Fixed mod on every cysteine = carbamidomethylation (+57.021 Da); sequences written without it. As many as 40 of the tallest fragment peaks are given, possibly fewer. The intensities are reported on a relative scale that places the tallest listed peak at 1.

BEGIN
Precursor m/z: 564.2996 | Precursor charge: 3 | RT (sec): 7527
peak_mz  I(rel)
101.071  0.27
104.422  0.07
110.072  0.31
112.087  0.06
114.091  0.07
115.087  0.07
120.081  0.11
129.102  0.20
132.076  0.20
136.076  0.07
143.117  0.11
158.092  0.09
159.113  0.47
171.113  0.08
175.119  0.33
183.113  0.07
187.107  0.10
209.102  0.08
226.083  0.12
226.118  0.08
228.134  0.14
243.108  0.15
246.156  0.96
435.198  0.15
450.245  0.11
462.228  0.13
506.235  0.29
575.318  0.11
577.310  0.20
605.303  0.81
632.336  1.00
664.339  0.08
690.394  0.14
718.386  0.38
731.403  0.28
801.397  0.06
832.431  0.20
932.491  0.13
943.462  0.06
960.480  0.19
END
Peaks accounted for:
175.12  y1+ +R
246.16  y2+ +A
462.23  y4+ +TD
575.32  y5+ +I
632.34  y6+ +G
731.40  y7+ +V
435.20  b3+ +RYD
506.24  b4+ +A
605.30  b5+ +V
718.39  b6+ +I
832.43  b7+ +N
960.48  b8+ +Q
158.09  y1-NH3+
943.46  b8-NH3+
577.31  a5+
690.39  a6+
932.49  a8+
143.12  internal AV-CO
171.11  internal AV
228.13  internal IN
243.11  internal NQ
101.07  Q immonium
112.09  R-NH3 immonium
136.08  Y immonium
Putative peptide: RYDAVINQVGITDAR (confidence 99%)
PTMs: none | Elemental formula: C72H119N23O24 | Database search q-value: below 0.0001 | Protein match: ABC transporter, phosphonate, periplasmic substrate-binding protein (L490_2302, A0ABR4REC7) | Residues: 94-108 | Species: Bordetella bronchiseptica | Observed mass: 1689.877 Da | Order not shown by the fragments: R1-D3, T12-D13

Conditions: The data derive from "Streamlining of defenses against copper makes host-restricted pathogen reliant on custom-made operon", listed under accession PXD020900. The sample comes from Bordetella bronchiseptica. French press lysis; ultracentrifugation into soluble and insoluble fractions; short SDS-PAGE stacking, one gel slice per sample, in-gel trypsin digestion; nanoLC C18 500 mm, 170 min gradient; Q Exactive HCD top-15 DDA. Digestion of the proteins employed trypsin. Mass spectrometer: Q Exactive.